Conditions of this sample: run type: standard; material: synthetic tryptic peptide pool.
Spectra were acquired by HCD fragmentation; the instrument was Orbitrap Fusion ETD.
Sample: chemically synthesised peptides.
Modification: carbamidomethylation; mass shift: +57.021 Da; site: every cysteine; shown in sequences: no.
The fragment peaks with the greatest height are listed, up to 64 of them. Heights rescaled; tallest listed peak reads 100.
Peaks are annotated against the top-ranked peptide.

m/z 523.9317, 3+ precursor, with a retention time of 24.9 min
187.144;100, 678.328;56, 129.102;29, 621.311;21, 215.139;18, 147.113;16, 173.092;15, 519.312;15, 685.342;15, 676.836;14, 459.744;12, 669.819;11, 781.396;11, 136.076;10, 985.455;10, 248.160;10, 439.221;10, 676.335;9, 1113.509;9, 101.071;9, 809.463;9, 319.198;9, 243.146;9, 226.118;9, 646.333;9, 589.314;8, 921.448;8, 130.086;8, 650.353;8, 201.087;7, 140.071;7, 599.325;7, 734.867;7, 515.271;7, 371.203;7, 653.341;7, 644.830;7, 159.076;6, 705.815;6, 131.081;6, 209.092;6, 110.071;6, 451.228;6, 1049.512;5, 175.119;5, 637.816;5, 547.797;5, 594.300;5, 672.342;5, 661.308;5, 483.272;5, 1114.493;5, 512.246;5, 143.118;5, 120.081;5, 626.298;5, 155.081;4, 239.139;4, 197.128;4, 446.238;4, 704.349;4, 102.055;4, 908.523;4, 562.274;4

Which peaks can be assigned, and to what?
147.113 (y1 +K), 248.160 (y2 +T), 319.198 (y3 +A), 519.312 (y5 +SI), 650.353 (y6 +M), 781.396 (y7 +M), 985.455 (y9 +GM(+15.99)), 1113.509 (y10 +Q), 621.311 (y11^2 +K), 678.328 (y12^2 +N), 734.867 (y13^2 +L), 215.139 (b2 +TL), 626.298 (b11^2), 129.102 (y1-H2O), 130.086 (y1-NH3), 921.448 (y9-CH4SO), 1049.512 (y10-CH4SO), 589.314 (y11-CH4SO^2), 646.333 (y12-CH4SO^2), 669.819 (y12-NH3^2), 197.128 (b2-H2O), 187.144 (a2), 155.081 (int. AT-H2O), 173.092 (int. AT), 243.146 (int. NK), 371.203 (int. NKQ), 101.071 (immonium Q)

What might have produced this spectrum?
TLNKQGM(+15.99)MMSIATK [85%] or TLNKQGMM(+15.99)MSIATK [15%]
Same sequence; the site is what is uncertain.